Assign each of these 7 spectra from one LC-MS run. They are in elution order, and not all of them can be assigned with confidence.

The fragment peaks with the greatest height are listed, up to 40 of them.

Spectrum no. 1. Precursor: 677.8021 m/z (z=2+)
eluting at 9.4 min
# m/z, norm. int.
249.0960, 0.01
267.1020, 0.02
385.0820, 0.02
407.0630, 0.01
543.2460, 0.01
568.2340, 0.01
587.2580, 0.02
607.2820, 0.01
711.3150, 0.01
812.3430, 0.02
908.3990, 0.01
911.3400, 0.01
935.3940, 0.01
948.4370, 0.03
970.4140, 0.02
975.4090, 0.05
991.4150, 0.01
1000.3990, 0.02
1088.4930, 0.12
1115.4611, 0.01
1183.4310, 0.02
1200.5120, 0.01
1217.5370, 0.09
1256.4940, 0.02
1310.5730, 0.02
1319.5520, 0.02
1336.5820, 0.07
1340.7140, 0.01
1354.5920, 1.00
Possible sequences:
  HEIYTRDGNSY | 99%
Labelled peaks:
1354.5920: precursor+
1088.4930: y9+
1217.5370: y10+
975.4090: y8+
267.1020: b2+
587.2580: b10++
812.3430: y7+
543.2460: b4+
711.3150: y6+
1200.5120: y10-NH3+
249.0960: b2-H2O+

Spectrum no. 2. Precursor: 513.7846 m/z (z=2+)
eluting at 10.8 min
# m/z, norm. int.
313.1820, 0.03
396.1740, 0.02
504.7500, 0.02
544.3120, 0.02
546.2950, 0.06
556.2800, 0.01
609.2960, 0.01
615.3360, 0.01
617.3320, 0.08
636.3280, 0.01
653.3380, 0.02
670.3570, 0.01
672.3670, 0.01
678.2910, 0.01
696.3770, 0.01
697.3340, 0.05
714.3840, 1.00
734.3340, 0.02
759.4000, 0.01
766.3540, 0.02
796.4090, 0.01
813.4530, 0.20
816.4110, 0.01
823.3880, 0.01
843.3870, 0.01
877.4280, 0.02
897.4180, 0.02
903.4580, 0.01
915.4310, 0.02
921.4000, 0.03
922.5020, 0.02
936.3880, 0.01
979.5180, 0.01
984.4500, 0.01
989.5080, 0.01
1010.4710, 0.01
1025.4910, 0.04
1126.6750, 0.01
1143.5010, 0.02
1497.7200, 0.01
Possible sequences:
  NVVPAGTVNR | 90%
Labelled peaks:
714.3840: y7+
813.4530: y8+
617.3320: y6+
546.2950: y5+
313.1820: b3+
696.3770: y7-H2O+

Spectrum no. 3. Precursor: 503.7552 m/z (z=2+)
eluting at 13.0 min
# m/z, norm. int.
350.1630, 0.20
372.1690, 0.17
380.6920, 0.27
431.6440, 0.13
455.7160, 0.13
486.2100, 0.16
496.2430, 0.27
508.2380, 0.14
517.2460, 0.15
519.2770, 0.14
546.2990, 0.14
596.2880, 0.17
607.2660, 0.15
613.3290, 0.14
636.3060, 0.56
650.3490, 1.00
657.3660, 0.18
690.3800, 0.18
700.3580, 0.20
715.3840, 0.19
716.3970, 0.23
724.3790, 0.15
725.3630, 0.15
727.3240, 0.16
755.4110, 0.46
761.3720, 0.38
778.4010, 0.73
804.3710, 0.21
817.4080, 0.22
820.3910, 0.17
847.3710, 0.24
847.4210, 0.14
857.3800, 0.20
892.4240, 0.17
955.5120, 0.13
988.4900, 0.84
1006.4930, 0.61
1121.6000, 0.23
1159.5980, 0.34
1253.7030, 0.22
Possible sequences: not identified

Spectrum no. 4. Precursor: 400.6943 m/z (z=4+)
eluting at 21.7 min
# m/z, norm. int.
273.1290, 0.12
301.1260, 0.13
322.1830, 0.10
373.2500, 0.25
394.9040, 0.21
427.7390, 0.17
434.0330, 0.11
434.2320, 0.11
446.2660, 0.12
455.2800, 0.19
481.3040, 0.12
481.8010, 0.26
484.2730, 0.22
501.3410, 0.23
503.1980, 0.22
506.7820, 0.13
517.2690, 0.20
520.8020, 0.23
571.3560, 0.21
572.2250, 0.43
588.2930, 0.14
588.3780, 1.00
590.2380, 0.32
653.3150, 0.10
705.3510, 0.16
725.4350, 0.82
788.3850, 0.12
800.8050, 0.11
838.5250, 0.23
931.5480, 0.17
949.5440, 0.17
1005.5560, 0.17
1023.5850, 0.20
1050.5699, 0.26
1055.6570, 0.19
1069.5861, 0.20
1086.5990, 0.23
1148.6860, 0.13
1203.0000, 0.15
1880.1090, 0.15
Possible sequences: no confident match

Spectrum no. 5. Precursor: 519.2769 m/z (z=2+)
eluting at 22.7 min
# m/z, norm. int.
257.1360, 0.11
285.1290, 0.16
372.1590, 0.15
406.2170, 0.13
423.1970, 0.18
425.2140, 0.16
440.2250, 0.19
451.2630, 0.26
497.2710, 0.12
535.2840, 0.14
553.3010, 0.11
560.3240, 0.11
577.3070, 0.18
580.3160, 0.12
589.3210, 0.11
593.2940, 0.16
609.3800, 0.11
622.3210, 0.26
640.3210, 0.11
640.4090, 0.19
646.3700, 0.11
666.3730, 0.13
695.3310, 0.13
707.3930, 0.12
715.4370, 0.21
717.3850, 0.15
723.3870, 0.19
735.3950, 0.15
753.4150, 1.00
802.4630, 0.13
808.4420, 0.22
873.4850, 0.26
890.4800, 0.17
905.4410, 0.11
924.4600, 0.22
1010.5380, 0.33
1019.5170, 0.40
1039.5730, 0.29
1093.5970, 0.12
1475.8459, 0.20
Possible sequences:
  FHSIIHNGL | 99%
Labelled peaks:
753.4150: y7+
451.2630: int(HSII)
440.2250: y4+
423.1970: y4-NH3+
890.4800: y8+
285.1290: b2+
425.2140: b7++
735.3950: b6+
717.3850: b6-H2O+
372.1590: b3+
666.3730: y6+
707.3930: a6+
580.3160: b5-H2O+
553.3010: y5+
257.1360: a2+

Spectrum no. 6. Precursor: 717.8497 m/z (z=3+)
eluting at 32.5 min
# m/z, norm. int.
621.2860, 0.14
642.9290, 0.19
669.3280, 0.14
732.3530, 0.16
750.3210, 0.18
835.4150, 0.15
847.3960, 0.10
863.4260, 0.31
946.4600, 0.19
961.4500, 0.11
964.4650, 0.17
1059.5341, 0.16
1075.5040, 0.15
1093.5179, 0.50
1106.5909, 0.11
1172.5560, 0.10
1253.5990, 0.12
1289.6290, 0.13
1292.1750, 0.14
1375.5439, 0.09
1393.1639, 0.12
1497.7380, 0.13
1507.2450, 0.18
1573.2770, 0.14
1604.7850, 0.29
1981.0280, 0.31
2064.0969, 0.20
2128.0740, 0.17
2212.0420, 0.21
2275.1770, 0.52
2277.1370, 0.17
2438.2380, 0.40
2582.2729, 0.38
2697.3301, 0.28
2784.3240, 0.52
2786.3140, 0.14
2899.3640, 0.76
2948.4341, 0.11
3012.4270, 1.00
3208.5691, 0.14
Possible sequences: unassigned

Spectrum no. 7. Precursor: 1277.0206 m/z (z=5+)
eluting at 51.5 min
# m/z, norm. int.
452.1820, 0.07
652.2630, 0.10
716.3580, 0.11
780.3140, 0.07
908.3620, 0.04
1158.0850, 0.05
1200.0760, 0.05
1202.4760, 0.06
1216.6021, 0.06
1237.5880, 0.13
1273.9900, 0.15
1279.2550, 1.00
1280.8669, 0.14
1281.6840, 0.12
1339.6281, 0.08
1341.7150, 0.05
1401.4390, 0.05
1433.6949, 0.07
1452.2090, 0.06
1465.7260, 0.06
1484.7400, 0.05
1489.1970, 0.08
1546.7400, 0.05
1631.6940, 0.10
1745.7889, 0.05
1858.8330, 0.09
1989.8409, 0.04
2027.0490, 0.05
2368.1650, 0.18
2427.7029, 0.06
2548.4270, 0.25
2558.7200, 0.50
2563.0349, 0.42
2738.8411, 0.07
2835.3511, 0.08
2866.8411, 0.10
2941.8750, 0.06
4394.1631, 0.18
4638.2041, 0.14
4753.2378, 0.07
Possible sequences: no reliable match

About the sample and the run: The origin of the sample is Homo sapiens. Sample conditions: material: pleural effusion cells; clinical group: epithelioid malignant pleural mesothelioma; extract: HLA class I peptides (W6/32 immunoprecipitation). Protease treatment was omitted before the peptides were measured. The mass spectrometer was Bruker Daltonics timsTOF series.